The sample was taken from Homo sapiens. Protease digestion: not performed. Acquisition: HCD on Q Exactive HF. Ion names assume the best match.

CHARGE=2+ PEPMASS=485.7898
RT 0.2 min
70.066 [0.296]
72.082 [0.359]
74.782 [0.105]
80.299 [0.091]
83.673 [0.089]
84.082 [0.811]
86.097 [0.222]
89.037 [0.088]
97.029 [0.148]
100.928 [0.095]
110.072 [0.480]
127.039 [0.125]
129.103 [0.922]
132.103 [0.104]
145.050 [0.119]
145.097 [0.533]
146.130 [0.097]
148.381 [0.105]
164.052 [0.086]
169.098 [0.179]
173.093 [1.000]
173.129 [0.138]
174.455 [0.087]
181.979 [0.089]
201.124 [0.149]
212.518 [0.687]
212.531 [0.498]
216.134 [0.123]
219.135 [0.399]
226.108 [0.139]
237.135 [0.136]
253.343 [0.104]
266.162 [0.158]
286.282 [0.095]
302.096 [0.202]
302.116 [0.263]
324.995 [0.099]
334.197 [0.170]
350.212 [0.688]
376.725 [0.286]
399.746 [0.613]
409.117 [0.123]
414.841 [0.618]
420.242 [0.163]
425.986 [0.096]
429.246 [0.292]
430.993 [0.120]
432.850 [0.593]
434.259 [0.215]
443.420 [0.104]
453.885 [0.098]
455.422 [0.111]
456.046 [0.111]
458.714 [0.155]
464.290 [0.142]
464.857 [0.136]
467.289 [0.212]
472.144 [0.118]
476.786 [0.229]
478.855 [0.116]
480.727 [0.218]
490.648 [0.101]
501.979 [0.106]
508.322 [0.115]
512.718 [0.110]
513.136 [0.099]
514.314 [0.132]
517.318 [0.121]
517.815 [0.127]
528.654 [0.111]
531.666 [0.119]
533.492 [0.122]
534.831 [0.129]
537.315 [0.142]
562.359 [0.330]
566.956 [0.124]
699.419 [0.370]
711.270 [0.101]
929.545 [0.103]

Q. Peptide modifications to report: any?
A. No.

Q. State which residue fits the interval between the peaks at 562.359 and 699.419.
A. gap=137.060; residue=histidine (H); residue mass=137.059

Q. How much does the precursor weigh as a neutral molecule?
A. A neutral mass of 969.565 Da follows from (m/z − 1.00728) × 2.

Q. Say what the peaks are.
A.
173.093: b2
84.082: imm K-NH3
350.212: y6²⁺
399.746: y7²⁺
145.097: a2
110.072: imm H
219.135: y2
699.419: y6
72.082: imm V
562.359: y5
376.725: b7²⁺
476.786: p-H2O²⁺
86.097: imm L/I
434.259: y4
420.242: b8²⁺
201.124: y2-H2O
537.315: b5
132.103: y1

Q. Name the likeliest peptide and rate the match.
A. TAVHKSKSL
Estimated probability: 99%
Lower-ranked matches: none

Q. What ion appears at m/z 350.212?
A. The signal at m/z 350.212 corresponds to y6²⁺, namely the last 6 residues (HKSKSL), charge 2+.

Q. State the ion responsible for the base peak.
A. You are looking at b2 at m/z 173.093, which corresponds to the first 2 residues (TA), charge 1+.